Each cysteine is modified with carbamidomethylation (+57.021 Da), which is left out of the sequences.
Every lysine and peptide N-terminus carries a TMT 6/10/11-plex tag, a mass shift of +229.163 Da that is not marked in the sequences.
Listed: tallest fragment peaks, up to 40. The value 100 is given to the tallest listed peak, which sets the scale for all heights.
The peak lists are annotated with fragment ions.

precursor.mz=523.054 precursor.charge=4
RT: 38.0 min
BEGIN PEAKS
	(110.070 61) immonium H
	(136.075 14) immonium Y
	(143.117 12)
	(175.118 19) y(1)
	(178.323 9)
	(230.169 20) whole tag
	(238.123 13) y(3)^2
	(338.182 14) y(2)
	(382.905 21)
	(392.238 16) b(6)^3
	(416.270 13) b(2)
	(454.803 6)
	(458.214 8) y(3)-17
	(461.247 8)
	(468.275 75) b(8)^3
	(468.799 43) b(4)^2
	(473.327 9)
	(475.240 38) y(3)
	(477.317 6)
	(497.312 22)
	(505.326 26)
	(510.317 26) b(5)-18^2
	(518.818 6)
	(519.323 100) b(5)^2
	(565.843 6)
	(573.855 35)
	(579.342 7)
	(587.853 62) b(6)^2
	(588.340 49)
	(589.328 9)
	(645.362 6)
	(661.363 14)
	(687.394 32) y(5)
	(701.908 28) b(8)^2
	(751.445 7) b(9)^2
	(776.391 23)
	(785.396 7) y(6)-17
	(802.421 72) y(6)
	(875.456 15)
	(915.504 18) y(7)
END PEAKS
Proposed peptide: SVYKTHIDVIHYR (99%)
Modified residues: only the fixed ones | Molecular formula: C91[13C]8H155N23[15N]2O24 | Calculated mass: 2088.1886 Da | Intensity explained: 70% | Bonds covered: 10 of 12 | Protein: DNA replication licensing factor MCM4 (MCM4, P33991) | Protein positions: 410-422 | Order not fixed by the main ion series: S1-V2, Y3-K4

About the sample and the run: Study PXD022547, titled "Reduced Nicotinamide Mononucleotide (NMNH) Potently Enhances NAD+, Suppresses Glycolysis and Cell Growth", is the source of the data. This sample is of Homo sapiens origin. Sample conditions: material: cultured cells. Proteins were cut into peptides with trypsin. Precursors were fragmented using HCD; instrument: Orbitrap Fusion Lumos.